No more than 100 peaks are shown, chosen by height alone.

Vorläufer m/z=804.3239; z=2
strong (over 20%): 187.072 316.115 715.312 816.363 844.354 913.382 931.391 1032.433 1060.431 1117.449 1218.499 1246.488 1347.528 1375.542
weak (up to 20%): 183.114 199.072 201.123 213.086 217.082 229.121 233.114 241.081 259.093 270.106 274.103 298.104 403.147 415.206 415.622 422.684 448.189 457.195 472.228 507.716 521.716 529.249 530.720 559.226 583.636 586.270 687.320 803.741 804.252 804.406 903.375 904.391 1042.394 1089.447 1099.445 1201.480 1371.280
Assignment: RGGGSGGGEESEGEEVD [high, 99%]
PTMs: none; Elemental formula: C60H94N20O32; Calculated monoisotopic mass: 1606.6343 Da; Mass error: -0.7 ppm; Share of listed intensity explained: 84%; Cleavages seen: 11 of 16; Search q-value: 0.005; Source protein: Transcriptional regulator protein Pur-beta (PURB, Q96QR8); Organism: Homo sapiens; Measured neutral mass: 1606.633 Da; Peptide ends: one end was not made by the enzyme
Assigned peaks:
844.354  b10
1060.431  b12
1375.542  b15
715.312  b9
1246.488  b14
1117.449  b13
187.072  internal GE
1032.433  a12
931.391  b11
1218.499  a14
913.382  b11-H2O
816.363  a10
316.115  internal GEE
233.114  y2
586.270  b8
259.093  internal EE
241.081  internal EE-H2O
687.320  a9
529.249  b7
298.104  internal GEE-H2O
217.082  internal ES
1099.445  b13-H2O
199.072  internal ES-H2O
422.684  b10^2
521.716  b12-H2O^2
457.195  b11-H2O^2
415.206  b5
559.226  b13^2
472.228  b6
274.103  internal SEG
403.147  internal GEES
530.720  b12^2

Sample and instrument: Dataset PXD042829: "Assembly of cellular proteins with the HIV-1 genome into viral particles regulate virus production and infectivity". Sample species: Homo sapiens. Sample details: strain: Jurkat Flp-In T-REx; material: GFP-trap immunoprecipitate from cell lysate. The proteins were cleaved with trypsin. MS/MS acquired on Q Exactive. The software merged each recognised isotope cluster into one peak at charge 1.